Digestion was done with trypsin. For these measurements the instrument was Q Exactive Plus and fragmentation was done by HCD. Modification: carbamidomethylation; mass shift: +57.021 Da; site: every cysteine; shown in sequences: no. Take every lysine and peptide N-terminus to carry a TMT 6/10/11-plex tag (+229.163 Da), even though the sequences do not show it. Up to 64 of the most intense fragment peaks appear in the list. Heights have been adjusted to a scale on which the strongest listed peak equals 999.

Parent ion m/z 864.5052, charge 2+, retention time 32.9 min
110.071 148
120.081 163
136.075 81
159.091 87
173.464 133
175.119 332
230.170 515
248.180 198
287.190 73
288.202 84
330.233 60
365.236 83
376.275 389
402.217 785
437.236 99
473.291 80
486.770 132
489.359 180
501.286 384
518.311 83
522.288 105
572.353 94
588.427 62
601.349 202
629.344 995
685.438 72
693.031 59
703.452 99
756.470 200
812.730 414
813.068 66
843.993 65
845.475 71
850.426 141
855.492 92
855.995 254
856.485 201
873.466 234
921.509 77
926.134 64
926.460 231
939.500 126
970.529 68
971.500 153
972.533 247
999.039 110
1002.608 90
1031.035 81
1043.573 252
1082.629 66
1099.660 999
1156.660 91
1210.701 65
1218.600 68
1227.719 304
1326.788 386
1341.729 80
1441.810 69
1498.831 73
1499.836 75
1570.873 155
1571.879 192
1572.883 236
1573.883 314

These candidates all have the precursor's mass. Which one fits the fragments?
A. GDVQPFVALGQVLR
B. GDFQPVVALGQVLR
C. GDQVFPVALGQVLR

A
Matching the b and y ions to the spectrum gives 19 for A, 14 for B and 16 for C.

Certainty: 0.99
Ions assigned: 120.081 (imm. F), 175.119 (y1), 230.170 (whole tag), 287.190 (b1), 288.202 (y2), 402.217 (b2), 473.291 (a3), 501.286 (b3), 572.353 (y5), 601.349 (a4), 629.344 (b4), 685.438 (y6), 756.470 (y7), 845.475 (a6), 855.492 (precursor-H2O++), 855.995 (precursor-NH3++), 873.466 (b6), 972.533 (b7), 1002.608 (y9), 1043.573 (b8), 1082.629 (y10-NH3), 1099.660 (y10), 1156.660 (b9), 1210.701 (y11-NH3), 1227.719 (y11), 1326.788 (y12), 1341.729 (b11), 1441.810 (y13)